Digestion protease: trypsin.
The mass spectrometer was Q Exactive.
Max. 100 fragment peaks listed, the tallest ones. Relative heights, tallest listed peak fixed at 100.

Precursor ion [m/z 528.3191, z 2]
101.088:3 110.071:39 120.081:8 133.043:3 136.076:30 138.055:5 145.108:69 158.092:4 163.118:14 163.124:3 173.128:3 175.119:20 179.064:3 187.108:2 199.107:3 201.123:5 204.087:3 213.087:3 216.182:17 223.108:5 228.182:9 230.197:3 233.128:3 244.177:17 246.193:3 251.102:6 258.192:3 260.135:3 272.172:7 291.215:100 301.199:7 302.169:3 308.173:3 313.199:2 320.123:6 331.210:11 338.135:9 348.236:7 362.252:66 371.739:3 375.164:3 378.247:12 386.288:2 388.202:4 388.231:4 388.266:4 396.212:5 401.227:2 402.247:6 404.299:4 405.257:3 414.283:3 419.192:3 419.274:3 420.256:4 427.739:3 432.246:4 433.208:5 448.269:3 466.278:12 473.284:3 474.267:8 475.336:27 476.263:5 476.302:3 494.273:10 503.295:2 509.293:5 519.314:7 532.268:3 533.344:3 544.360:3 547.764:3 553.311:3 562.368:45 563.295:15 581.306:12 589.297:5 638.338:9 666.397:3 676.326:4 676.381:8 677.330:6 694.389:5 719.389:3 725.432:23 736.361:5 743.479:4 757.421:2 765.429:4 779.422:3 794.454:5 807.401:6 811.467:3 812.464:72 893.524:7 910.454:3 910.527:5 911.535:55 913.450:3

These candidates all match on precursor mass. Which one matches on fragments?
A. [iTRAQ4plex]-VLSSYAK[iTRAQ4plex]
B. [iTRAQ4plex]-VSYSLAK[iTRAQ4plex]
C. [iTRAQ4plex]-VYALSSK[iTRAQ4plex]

B, namely [iTRAQ4plex]-VSYSLAK[iTRAQ4plex]. Matched b and y ions per candidate: 6 for A, 12 for B and 5 for C.

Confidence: 0.99
Peak labels:
ion	m/z
imm. Y	136.076
whole tag	145.108
int. SL-CO	173.128
int. SL	201.123
a1	216.182
int. SY-CO	223.108
b1	244.177
int. SY	251.102
y1	291.215
b2-H2O	313.199
int. SYS-H2O	320.123
b2	331.210
int. SYS	338.135
y2	362.252
a3	466.278
y3	475.336
b3-H2O	476.263
b3	494.273
p-H2O^2	519.314
y4-H2O	544.360
a4	553.311
y4	562.368
b4-H2O	563.295
b4	581.306
a5	666.397
b5-H2O	676.381
b5	694.389
y5	725.432
b6	765.429
y6-H2O	794.454
y6	812.464